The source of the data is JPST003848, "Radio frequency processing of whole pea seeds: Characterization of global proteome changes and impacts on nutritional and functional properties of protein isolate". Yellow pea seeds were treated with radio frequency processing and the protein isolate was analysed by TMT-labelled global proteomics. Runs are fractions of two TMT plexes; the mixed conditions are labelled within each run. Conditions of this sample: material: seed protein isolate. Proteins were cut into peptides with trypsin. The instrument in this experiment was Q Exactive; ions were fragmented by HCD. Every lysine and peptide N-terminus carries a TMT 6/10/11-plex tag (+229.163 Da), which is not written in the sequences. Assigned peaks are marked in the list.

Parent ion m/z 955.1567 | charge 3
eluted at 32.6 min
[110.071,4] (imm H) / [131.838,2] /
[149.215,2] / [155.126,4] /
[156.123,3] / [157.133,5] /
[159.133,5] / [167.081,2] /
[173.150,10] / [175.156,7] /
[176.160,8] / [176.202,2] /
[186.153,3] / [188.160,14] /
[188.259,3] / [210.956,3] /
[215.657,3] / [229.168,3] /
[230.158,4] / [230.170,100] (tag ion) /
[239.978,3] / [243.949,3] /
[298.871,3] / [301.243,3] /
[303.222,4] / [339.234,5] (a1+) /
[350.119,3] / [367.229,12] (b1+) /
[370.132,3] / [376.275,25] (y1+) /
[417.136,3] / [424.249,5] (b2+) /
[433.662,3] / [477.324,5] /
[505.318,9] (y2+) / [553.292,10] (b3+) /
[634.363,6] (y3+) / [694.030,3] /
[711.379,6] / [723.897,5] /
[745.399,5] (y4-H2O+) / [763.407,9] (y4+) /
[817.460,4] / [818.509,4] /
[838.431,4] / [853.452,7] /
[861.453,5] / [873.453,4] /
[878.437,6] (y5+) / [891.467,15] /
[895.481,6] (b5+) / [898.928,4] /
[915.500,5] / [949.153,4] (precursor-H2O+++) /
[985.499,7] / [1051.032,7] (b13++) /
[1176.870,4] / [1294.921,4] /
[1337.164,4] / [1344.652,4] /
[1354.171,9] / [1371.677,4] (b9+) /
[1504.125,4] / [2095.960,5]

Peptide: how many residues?
It contains 17 residues.

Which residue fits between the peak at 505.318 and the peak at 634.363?
Between the peaks lies a gap of 129.045, matching glutamate (E), for which the residue mass is 129.043.

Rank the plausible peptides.
HGEWRPSYEKQEDEEEK
How sure: 99%

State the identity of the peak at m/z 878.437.
m/z: 878.437 | Ion: y5+ | Description: the last 5 residues (DEEEK), charge 1+

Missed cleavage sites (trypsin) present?
n = 1; after K10.

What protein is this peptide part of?
Convicilin (cvc, Q9M3X6, Pisum sativum), residues 89 to 105.

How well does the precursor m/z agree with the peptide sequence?
Theoretical m/z 955.1537; mass error +3.1 ppm.